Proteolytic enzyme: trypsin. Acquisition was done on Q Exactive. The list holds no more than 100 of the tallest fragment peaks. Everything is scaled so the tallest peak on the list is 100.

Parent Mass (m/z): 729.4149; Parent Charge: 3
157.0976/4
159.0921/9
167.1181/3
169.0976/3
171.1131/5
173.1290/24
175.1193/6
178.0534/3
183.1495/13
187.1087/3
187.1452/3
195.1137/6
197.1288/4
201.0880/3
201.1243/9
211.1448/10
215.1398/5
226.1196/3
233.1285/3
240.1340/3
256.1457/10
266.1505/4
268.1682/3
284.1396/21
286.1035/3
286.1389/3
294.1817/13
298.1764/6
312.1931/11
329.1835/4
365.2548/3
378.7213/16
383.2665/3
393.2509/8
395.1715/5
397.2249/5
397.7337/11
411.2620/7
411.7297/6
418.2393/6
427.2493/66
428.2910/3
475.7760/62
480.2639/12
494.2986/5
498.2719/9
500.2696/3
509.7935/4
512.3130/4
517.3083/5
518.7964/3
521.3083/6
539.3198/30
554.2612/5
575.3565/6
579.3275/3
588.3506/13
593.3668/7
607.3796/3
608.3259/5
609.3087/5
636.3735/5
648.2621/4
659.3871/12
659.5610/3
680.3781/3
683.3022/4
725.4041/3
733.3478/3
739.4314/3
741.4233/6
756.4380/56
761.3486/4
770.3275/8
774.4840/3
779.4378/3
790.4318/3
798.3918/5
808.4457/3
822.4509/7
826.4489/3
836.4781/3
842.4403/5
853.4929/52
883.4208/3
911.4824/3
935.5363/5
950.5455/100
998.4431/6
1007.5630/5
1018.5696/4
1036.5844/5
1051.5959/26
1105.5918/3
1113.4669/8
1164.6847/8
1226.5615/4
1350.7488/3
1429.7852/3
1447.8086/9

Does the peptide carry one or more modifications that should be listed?
No, there is none to report.

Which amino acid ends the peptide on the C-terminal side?
R, that is, arginine.

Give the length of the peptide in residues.
The peptide is 21 residues long.

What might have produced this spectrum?
SLPLTVQPWLTPPPAAVSVGR
Conf.: very strong
Alternative assignments: none in contention

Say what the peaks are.
y10 at 950.5455, y9 2+ at 427.2493, y10 2+ at 475.7760, y8 at 756.4380, y9 at 853.4929, int(PLTVQ) at 539.3198, y11 at 1051.5959, a2 at 173.1290, int(PW) at 284.1396, y8 2+ at 378.7213, int(LP-CO) at 183.1495, y6 at 588.3506, int(PLT-H2O) at 294.1817, y7 at 659.3871, int(PLT) at 312.1931, int(PW-CO) at 256.1457, int(LP) at 211.1448, y14 at 1447.8086, b2 at 201.1243, imm W at 159.0921, int(PWLT) at 498.2719, b4-H2O at 393.2509, y12 at 1164.6847, b4 at 411.2620, b6-H2O at 593.3668, b3 at 298.1764, y4 at 418.2393, int(PP) at 195.1137, y1 at 175.1193, int(PWL) at 397.2249, int(AV) at 171.1131, int(LT) at 215.1398, int(PLTVQP) at 636.3735, y5 at 517.3083, b5-H2O at 494.2986, int(TVQ) at 329.1835, int(VG) at 157.0976, int(PPA) at 266.1505, b5 at 512.3130, int(LT-H2O) at 197.1288, int(PP-CO) at 167.1181, b8 at 836.4781, a4 at 383.2665, int(VS) at 187.1087, y15-H2O 2+ at 779.4378, int(PAA) at 240.1340, y13 at 1350.7488, int(PA) at 169.0976, int(LT-CO) at 187.1452, y14-H2O at 1429.7852, b7 at 739.4314, int(QP) at 226.1196

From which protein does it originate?
Uncharacterized protein (FUG_LOCUS431601, A0A4U9F771, Gibberella zeae), residues 57 to 77.